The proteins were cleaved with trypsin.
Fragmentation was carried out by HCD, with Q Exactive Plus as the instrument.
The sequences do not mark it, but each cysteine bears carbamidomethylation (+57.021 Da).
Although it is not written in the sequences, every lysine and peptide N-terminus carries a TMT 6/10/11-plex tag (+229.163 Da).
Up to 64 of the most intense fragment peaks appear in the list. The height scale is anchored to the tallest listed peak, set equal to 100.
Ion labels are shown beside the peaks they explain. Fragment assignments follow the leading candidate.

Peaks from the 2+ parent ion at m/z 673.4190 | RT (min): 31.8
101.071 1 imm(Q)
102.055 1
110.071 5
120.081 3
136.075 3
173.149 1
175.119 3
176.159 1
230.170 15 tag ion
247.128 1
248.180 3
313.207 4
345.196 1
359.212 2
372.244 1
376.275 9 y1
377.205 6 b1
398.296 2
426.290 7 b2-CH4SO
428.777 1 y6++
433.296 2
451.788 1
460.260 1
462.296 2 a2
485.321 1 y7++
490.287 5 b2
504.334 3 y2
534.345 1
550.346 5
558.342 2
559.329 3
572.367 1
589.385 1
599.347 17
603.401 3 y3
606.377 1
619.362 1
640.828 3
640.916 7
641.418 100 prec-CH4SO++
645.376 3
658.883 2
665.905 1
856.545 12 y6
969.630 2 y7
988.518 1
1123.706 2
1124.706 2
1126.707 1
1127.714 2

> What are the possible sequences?
M[+15.9949]LPGVVQK (0.99)

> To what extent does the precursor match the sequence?
The error is +2.2 ppm, given a calculated m/z of 673.4175.

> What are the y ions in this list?
y1, y2, y3, y6 and y7.

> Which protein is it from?
EAL domain-containing protein (E8L03_15820, A0ABX6NI41), residues 151 to 158 (not unique: other genes encoding it, 1).

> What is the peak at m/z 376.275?
The signal at m/z 376.275 corresponds to y1, namely the last residue (K), charge 1+.